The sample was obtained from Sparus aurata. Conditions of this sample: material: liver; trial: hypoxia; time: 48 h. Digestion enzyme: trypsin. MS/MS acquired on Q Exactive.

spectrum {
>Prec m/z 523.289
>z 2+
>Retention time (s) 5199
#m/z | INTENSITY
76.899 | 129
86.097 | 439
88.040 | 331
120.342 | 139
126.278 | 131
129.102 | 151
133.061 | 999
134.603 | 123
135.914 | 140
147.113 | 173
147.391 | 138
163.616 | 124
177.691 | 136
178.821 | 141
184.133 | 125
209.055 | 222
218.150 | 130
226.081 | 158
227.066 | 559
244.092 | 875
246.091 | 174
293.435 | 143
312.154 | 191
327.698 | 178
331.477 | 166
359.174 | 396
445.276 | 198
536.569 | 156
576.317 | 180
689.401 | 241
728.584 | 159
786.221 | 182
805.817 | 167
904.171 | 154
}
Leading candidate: DQLLMNLAK
Assignment confidence: confident
Close rivals: n/a
Formula: C45H80N12O14S
Intensity explained: 50%
Backbone bonds with an ion: 6 of 8
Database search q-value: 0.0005
Assigned peaks: 86.097 -> imm. L/I; 88.040 -> a1; 129.102 -> y1-18; 147.113 -> y1; 218.150 -> y2; 226.081 -> b2-18; 227.066 -> b2-17; 244.092 -> b2; 246.091 -> int(MN); 359.174 -> int(LMN); 445.276 -> y4; 576.317 -> y5; 689.401 -> y6